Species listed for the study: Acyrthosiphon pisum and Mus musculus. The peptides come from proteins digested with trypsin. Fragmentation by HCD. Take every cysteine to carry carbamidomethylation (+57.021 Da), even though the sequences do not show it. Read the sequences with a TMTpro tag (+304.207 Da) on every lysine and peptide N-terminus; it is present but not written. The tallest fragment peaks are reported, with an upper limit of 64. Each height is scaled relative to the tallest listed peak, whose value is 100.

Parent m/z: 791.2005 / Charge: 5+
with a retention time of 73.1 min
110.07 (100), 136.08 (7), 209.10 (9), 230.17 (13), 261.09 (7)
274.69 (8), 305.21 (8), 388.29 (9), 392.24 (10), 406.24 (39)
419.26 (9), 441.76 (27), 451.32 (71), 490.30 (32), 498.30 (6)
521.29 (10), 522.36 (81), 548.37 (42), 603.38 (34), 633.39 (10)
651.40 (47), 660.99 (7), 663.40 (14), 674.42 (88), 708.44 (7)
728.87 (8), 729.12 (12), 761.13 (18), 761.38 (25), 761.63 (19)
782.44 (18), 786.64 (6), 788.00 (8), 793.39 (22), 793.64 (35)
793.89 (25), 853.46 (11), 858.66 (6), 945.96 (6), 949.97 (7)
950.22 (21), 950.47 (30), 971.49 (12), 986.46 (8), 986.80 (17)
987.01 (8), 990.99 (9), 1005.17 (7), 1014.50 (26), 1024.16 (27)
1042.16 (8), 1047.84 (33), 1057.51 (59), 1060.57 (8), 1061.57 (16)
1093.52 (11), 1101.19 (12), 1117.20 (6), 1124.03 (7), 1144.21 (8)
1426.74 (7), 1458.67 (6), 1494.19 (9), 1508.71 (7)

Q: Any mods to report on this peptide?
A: No, there is none to report.

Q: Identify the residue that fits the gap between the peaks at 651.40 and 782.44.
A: The two peaks differ by 131.04; this matches methionine (M), residue mass 131.04.

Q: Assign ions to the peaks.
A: 110.07 -> immonium H, 136.08 -> immonium Y, 209.10 -> int. AH, 261.09 -> int. EM, 305.21 -> tag ion, 406.24 -> b5²⁺, 419.26 -> b1, 441.76 -> b6²⁺, 451.32 -> y1, 490.30 -> b2, 498.30 -> b7²⁺, 522.36 -> y2, 603.38 -> b3, 633.39 -> y3-H2O, 651.40 -> y3, 660.99 -> b15³⁺, 674.42 -> b4, 782.44 -> y4, 853.46 -> b13²⁺, 971.49 -> b22³⁺, 986.46 -> y21³⁺, 986.80 -> y21³⁺ isotope, 990.99 -> b15²⁺, 1014.50 -> b23³⁺, 1024.16 -> y22³⁺, 1047.84 -> y23³⁺, 1057.51 -> b24³⁺, 1093.52 -> y24³⁺, 1101.19 -> b25³⁺, 1117.20 -> y25³⁺, 1124.03 -> y15²⁺, 1144.21 -> b26³⁺

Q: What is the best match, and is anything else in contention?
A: NALAHALQSSRHDCDLLREQYEEEMEAK, confident

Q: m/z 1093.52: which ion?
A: Ion y24³⁺ is the peak at m/z 1093.52: the last 24 residues (HALQSSRHDCDLLREQYEEEMEAK), charge 3+.

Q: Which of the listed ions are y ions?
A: y1, y2, y3, y4, y15, y21, y22, y23, y24 and y25.